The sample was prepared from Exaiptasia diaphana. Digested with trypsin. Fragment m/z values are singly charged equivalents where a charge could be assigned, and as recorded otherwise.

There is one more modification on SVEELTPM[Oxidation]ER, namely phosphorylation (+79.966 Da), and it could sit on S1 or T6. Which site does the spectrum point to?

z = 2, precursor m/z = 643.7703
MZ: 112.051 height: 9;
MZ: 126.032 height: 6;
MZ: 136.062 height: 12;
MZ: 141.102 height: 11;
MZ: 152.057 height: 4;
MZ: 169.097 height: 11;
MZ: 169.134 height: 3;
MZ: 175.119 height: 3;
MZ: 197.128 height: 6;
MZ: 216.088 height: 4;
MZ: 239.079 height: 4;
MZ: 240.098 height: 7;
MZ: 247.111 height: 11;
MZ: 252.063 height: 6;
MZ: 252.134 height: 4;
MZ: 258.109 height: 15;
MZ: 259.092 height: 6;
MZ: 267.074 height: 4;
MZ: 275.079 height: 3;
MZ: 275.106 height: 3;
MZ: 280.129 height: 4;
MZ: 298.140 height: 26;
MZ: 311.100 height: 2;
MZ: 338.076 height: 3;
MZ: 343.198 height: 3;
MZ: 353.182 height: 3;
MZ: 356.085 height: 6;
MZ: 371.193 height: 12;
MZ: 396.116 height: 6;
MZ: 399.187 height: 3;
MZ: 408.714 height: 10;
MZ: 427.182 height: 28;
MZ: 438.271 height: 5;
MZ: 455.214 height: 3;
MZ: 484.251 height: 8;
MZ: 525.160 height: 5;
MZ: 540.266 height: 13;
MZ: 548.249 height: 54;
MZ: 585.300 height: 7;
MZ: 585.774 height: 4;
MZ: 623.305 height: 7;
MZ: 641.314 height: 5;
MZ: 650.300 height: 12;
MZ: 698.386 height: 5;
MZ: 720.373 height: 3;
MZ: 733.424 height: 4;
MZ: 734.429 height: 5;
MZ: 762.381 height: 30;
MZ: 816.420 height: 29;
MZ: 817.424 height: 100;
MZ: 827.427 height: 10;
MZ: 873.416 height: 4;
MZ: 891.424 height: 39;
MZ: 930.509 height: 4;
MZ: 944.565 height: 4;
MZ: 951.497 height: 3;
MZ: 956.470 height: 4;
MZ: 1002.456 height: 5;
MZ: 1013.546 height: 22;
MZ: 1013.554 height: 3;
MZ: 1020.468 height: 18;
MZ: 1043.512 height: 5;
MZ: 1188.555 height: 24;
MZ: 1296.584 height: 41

Evidence: y6 at 762.381, y7 at 891.424 and y8 at 1020.468. Fits S1. Does not fit T6. The site turns out to be S1: S[Phospho]VEELTPM[Oxidation]ER.

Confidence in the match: 0.99
Peak labels: 548.249 (y4); 891.424 (y7); 762.381 (y6); 427.182 (b4-H3PO4); 298.140 (b3-H3PO4); 1020.468 (y8); 540.266 (b5-H3PO4); 169.097 (b2-H3PO4); 827.427 (y7-CH4SO); 484.251 (y4-CH4SO); 585.300 (y5-CH4SO); 396.116 (b3); 641.314 (b6-H3PO4); 525.160 (b4); 698.386 (y6-CH4SO); 1002.456 (y8-H2O); 956.470 (y8-CH4SO); 267.074 (b2); 873.416 (y7-H2O); 239.079 (a2); 175.119 (y1)